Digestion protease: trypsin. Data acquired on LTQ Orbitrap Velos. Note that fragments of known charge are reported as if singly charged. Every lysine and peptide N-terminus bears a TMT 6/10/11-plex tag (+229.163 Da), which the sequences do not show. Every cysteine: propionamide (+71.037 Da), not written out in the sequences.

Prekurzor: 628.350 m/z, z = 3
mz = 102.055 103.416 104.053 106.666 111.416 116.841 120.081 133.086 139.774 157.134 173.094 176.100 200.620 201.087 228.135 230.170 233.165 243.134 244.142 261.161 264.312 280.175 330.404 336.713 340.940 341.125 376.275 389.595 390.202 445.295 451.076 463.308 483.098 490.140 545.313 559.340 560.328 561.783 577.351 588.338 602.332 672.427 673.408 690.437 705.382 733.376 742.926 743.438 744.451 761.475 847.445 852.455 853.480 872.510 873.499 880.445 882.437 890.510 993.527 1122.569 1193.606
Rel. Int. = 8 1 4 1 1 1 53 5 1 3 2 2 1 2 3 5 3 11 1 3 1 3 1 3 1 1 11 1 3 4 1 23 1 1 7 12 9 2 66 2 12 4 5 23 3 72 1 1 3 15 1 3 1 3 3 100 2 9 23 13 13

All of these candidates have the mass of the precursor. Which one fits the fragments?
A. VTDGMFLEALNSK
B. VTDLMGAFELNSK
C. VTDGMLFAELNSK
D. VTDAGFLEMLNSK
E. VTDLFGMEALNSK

Chosen: A (VTDGMFLEALNSK). For the b and y ions, the match counts are 13 for A, 6 for B, 10 for C, 6 for D and 10 for E.

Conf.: 99%
Marked peaks: 376.28 is y1; 463.31 is y2; 577.35 is y3; 690.44 is y4; 761.48 is y5; 890.51 is y6; 545.31 is b3; 602.33 is b4; 733.38 is b5; 880.45 is b6; 993.53 is b7; 1122.57 is b8; 1193.61 is b9; 445.30 is y2-H2O; 559.34 is y3-H2O; 560.33 is y3-NH3; 280.18 is y3-H2O^2+; 672.43 is y4-H2O; 673.41 is y4-NH3; 336.71 is y4-H2O^2+; 744.45 is y5-NH3; 872.51 is y6-H2O; 705.38 is a5; 173.09 is int EA-CO; 201.09 is int EA; 228.14 is int LN; 233.17 is int FL-CO; 243.13 is int LE; 261.16 is int FL; 390.20 is int FLE; 102.06 is immonium E; 104.05 is immonium M; 120.08 is immonium F; 230.17 is tag ion